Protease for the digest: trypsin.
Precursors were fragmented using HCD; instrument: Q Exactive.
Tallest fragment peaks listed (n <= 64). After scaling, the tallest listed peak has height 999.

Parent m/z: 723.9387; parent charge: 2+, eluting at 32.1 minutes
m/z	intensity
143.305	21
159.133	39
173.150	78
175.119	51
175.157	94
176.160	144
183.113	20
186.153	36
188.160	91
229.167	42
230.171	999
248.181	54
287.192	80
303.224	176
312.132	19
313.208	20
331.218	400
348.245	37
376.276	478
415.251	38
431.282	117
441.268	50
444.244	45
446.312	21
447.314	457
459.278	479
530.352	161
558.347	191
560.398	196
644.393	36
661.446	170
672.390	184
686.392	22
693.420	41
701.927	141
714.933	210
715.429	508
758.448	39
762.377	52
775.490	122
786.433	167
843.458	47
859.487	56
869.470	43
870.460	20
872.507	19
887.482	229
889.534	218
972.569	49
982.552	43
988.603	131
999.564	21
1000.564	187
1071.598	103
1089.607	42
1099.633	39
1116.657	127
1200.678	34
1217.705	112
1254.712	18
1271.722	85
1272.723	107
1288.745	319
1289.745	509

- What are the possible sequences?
  [TMT6plex]-TQVNNTIAK[TMT6plex]
Estimated confidence: near certain

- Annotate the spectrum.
  376.276: y1+, 447.314: y2+, 560.398: y3+, 661.446: y4+, 775.490: y5+, 889.534: y6+, 988.603: y7+, 1116.657: y8+, 331.218: b1+, 459.278: b2+, 558.347: b3+, 672.390: b4+, 786.433: b5+, 887.482: b6+, 1000.564: b7+, 1071.598: b8+, 872.507: y6-NH3+, 1099.633: y8-NH3+, 441.268: b2-H2O+, 869.470: b6-H2O+, 870.460: b6-NH3+, 982.552: b7-H2O+, 303.224: a1+, 431.282: a2+, 530.352: a3+, 644.393: a4+, 859.487: a6+, 972.569: a7+, 714.933: precursor-H2O++, 715.429: precursor-NH3++, 230.171: whole tag

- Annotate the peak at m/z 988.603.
  m/z 988.603 corresponds to y7+, i.e. the last 7 residues (VNNTIAK), charge 1+.

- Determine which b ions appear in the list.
  b1, b2, b3, b4, b5, b6, b7 and b8.

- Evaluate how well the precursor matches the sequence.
  Calculated m/z 723.9377 implies an error of +1.4 ppm.

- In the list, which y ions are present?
  y1, y2, y3, y4, y5, y6, y7 and y8.